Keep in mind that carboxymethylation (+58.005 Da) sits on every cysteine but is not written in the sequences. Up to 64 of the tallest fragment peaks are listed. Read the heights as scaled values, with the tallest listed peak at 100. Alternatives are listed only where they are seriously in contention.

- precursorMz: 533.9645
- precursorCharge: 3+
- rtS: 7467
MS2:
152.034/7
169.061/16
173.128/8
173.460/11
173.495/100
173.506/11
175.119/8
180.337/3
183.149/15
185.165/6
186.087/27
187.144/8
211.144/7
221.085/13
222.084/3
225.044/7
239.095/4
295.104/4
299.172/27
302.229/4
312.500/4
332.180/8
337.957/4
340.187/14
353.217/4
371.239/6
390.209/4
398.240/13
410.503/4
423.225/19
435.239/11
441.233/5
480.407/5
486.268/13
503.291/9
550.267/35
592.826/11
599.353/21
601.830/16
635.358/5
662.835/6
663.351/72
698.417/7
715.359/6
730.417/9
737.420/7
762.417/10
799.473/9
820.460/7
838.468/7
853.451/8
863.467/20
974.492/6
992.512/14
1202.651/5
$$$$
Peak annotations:
mz,ion
175.119,y1 +R
435.239,y3 +M[Oxidation]L
550.267,y4 +D
663.351,y5 +L
332.180,y5 2+
762.417,y6 +V
863.467,y7 +T
992.512,y8 +E
1202.651,y10 +PL
601.830,y10 2+
186.087,b2 +GQ
299.172,b3 +L
398.240,b4 +V
737.420,b7 +PLE
838.468,b8 +T
371.239,y3-CH4SO
486.268,y4-CH4SO
599.353,y5-CH4SO
698.417,y6-CH4SO
799.473,y7-CH4SO
974.492,y8-H2O
592.826,y10-H2O 2+
169.061,b2-NH3
820.460,b8-H2O
183.149,internal PL-CO
211.144,internal PL
340.187,internal PLE
441.233,internal PLET
Ranking:
* GQLVPLETVLDM[Oxidation]LR	0.99
PTMs: oxidation on M12; Monoisotopic mass: 1598.8702 Da; Matched intensity: 60%; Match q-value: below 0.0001; Measured neutral mass: 1598.872 Da; Order not shown by the fragments: G1-Q2, P5-L6, M12-L13

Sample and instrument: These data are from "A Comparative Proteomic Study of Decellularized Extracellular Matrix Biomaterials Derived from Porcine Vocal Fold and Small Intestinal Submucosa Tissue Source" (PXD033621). The sample originates from Sus scrofa. Sample conditions: material: vocal fold; treatment: native (not decellularized). The protease here was trypsin. Data acquired on Orbitrap Fusion.